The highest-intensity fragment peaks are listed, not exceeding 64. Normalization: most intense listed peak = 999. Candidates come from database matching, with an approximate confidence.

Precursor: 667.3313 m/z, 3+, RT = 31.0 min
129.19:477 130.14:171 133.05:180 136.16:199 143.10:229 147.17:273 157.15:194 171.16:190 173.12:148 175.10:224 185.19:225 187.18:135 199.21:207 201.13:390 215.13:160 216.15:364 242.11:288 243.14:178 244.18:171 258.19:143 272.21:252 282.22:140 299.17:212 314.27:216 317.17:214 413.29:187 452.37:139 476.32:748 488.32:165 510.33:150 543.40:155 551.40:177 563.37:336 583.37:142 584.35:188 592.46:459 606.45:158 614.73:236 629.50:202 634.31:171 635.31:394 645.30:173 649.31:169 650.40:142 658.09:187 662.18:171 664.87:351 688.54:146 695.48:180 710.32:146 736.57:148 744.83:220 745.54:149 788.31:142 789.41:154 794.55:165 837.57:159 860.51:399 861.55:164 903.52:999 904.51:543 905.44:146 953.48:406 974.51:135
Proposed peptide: AEIVVVDNGENPEAPH[+57.0215]PR
Conf.: likely
Measured neutral mass: 1998.972 Da
Assigned peaks:
mz,ion
860.51,y7
201.13,b2
563.37,y4
272.21,y2
175.10,y1
744.83,y13++
314.27,b3
157.15,y1-H2O
413.29,b4
695.48,y12++
634.31,y5
794.55,y14++
861.55,y7 iso1
173.12,a2
282.22,y4++
974.51,y8

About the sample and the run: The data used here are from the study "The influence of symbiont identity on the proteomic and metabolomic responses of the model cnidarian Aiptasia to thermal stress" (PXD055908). Source organism: Exaiptasia diaphana. Sample conditions: material: host tissue fraction (symbionts removed). Enzymatic digestion was performed using trypsin. The mass spectrometer used was Orbitrap Fusion Lumos, with HCD as the fragmentation method. Fragment masses are of low resolution, good to about 0.5 m/z.